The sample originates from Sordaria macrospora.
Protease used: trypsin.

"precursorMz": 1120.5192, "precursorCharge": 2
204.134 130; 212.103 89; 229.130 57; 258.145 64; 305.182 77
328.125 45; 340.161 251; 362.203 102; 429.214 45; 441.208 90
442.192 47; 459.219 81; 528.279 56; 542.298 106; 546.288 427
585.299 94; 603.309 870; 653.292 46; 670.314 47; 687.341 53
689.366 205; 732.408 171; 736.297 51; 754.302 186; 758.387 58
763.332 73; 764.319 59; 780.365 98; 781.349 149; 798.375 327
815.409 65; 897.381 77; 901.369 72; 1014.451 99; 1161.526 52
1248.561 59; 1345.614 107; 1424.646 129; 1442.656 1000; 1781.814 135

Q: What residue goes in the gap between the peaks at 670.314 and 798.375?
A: The gap amounts to 128.061; the matching residue is glutamine (Q) at residue mass 128.059.

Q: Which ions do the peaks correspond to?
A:
y(2)	204.134
y(3)	305.182
y(4)	362.203
y(6)	546.288
y(7)	603.309
y(8)	754.302
y(9)	901.369
y(10)	1014.451
y(11)	1161.526
y(12)	1248.561
y(13)	1345.614
y(14)	1442.656
y(17)	1781.814
b(3)	258.145
b(5)	459.219
b(7)	670.314
b(8)	798.375
y(6)-H2O	528.279
y(7)-H2O	585.299
y(8)-H2O	736.297
y(14)-H2O	1424.646
b(5)-H2O	441.208
b(5)-NH3	442.192
b(7)-NH3	653.292
b(8)-H2O	780.365
b(8)-NH3	781.349
internal NP	212.103
internal PNQ	340.161
internal PPSF	429.214
internal PPSFL	542.298
internal PPSFLF	689.366

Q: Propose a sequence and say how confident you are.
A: SGLSNPNQPPSFLFC(triox)GPSGTGK
Assignment confidence: fairly high, 90%